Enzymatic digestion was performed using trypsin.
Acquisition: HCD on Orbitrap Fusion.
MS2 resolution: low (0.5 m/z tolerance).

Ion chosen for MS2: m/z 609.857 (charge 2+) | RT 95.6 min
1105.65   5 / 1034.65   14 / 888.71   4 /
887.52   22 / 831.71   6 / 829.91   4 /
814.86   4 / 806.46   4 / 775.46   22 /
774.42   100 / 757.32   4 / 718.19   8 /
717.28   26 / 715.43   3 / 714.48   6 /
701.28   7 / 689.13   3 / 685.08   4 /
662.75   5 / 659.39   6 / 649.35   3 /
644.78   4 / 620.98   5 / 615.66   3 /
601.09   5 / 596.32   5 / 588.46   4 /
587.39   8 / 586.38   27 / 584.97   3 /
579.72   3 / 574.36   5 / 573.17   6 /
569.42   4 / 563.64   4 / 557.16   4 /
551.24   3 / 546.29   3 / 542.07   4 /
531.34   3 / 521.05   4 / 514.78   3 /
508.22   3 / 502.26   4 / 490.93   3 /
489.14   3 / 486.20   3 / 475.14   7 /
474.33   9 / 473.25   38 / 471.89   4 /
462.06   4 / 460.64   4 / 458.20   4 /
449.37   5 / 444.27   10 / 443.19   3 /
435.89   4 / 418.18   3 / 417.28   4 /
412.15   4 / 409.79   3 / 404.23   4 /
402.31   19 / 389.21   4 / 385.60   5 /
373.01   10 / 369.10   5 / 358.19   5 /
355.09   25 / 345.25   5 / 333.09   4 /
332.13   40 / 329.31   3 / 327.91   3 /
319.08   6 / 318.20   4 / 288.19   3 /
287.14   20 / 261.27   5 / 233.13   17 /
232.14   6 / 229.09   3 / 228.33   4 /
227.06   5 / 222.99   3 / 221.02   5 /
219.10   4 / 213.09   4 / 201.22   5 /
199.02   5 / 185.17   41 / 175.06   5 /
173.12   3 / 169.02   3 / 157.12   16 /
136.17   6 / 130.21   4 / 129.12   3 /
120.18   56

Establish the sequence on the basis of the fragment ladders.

With a charge of 2+, the precursor at m/z 609.857 amounts to 1217.699 Da as a neutral molecule.

For the y series, read from the C-terminus and start from water plus a proton (19.018):
y1 175.06: +156.04 = R
y2 232.14: +57.08 = G
y3 345.25: +113.11 = L/I
y4 402.31: +57.06 = G
y5 473.25: +70.94 = A
y6 586.38: +113.13 = L/I
y7 717.28: +130.90 = M
y8 774.42: +57.14 = G
y9 887.52: +113.10 = L/I
y10 1034.65: +147.13 = F
y11 1105.65: +71.00 = A
From the final y ion to the whole peptide (MH+): 113.06 = L/I

b-ion ladder, read starting at the N-terminus, from a single proton (1.007):
b2 185.17: +184.16 = a gap that may be A + L/I, or P + S (this step gives no order)
b3 332.13: +146.96 = F
b5 502.26: +170.13 = a gap that may be A + V, or G + L/I (this step gives no order)

The spectrum matches LAFLGMIAGLGR, whose calculated mass is 1217.695 Da. The steps do not tell L from I, so the letters chosen there are not shown by the ladders.

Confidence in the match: 99%
Identified fragments: 774.42 y8 | 120.18 immonium F | 185.17 b2 | 332.13 b3 | 473.25 y5 | 586.38 y6 | 717.28 y7 | 887.52 y9 | 775.46 y8 13C | 402.31 y4 | 157.12 a2 or y1-H2O | 1034.65 y10 | 444.27 y9++ | 718.19 y7 13C | 587.39 y6 13C | 232.14 y2 | 345.25 y3 | 175.06 y1 | 1105.65 y11 | 417.28 a4 | 502.26 b5 | 888.71 y9 13C